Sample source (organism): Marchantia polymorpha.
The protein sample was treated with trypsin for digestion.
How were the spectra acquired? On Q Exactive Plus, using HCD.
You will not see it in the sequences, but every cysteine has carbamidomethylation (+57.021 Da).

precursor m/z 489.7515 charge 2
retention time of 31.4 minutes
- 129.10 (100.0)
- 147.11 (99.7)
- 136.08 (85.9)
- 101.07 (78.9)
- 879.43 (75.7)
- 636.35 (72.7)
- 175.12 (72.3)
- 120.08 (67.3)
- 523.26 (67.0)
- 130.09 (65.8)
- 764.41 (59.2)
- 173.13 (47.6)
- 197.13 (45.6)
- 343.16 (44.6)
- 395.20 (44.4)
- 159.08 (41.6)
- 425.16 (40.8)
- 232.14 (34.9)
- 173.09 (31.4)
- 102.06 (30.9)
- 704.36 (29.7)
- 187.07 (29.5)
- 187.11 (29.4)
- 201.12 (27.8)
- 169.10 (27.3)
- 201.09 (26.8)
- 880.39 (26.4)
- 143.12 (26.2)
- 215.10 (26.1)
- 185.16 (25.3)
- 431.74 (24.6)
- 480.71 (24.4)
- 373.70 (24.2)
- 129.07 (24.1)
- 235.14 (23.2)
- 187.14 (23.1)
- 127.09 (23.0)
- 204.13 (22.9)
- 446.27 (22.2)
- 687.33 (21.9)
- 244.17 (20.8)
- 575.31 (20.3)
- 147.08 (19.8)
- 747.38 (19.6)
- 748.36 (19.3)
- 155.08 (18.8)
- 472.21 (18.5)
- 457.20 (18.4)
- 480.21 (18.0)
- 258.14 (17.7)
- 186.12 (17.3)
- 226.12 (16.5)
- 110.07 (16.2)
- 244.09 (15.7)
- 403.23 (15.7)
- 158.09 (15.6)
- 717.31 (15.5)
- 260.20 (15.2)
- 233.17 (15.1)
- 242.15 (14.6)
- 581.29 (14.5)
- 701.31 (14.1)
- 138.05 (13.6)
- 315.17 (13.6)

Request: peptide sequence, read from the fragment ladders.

In neutral form, the 2+ precursor at m/z 489.7515 has a mass of 977.488 Da.

y ladder, read from the C-terminal end, beginning with water plus a proton (19.018):
y1 175.12: +156.10 = R
y2 232.14: +57.02 = G
y3 395.20: +163.06 = Y
y4 523.26: +128.06 = Q
y5 636.35: +113.09 = L/I
y6 764.41: +128.06 = Q
y7 879.43: +115.02 = D
Gap between the last y ion and the whole peptide (MH+): 99.07 = V

b series read N-terminus first; origin at a proton (1.007):
b2 215.10: +214.09 = a gap, perhaps D + V
b3 343.16: +128.06 = Q

Matched to VDQLQYGR, 977.493 Da calc. These steps cannot tell L from I.

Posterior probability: 99%
Labelled peaks: 175.12 y1; 232.14 y2; 395.20 y3; 523.26 y4; 636.35 y5; 764.41 y6; 879.43 y7; 215.10 b2; 343.16 b3; 158.09 y1-NH3; 747.38 y6-NH3; 187.11 a2; 315.17 a3; 101.07 imm Q; 136.08 imm Y